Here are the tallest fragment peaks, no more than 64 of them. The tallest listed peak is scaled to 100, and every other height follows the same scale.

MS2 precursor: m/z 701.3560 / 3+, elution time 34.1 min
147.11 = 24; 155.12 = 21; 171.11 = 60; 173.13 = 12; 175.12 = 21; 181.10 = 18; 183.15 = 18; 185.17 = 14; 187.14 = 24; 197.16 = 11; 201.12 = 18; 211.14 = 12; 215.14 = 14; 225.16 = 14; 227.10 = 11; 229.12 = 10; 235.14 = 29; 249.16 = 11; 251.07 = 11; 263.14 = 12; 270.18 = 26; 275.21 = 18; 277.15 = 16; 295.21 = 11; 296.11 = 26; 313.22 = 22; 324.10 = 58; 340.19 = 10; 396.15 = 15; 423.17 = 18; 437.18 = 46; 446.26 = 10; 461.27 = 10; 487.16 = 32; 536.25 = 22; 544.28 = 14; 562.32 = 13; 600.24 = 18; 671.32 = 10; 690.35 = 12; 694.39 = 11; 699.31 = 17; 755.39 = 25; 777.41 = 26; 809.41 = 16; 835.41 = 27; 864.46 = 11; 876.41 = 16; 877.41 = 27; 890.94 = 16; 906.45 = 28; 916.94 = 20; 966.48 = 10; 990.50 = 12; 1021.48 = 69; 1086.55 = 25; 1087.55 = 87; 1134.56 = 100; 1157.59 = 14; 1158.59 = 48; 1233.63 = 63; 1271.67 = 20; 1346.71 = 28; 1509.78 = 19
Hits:
1) GIVYC[Carbamidomethyl]YLVIDESQTADKK - almost certain, 99%
Chemical formula: C93H148N22O31S
Calculated mass: 2101.0402 Da
Bond coverage: 14 of 17
Stretches of unproven order: G1-I2, S12-Q13, A15-D16
What each peak is: 147.11 (y(1)) | 171.11 (b(2)) | 270.18 (b(3)) | 275.21 (y(2)) | 423.17 (int. VYC[Carbamidomethyl]) | 437.18 (int. C[Carbamidomethyl]YL) | 461.27 (y(4)) | 487.16 (int. YC[Carbamidomethyl]Y) | 536.25 (int. IVYC[Carbamidomethyl]) | 562.32 (y(5)) | 755.39 (y(13)^2+) | 777.41 (y(7)) | 835.41 (y(14)^2+) | 906.45 (y(8)) | 916.94 (y(15)^2+) | 966.48 (y(16)^2+) | 1021.48 (y(9)) | 1134.56 (y(10)) | 1233.63 (y(11)) | 1346.71 (y(12)) | 1509.78 (y(13))
Another precursor seems to contribute: KLAPIWDELGEK/2 at m/z 699.89, with 313.22 (b(3)) | 446.26 (y(4)) | 876.41 (y(7)) | 1086.55 (y(9)) | 1157.59 (y(10))

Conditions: Sample species: Pocillopora acuta. Conditions of this sample: material: whole larvae (pool of 10); time: stage 4 settler. The peptides come from proteins digested with trypsin. How were the spectra acquired? On Q Exactive HF, using HCD.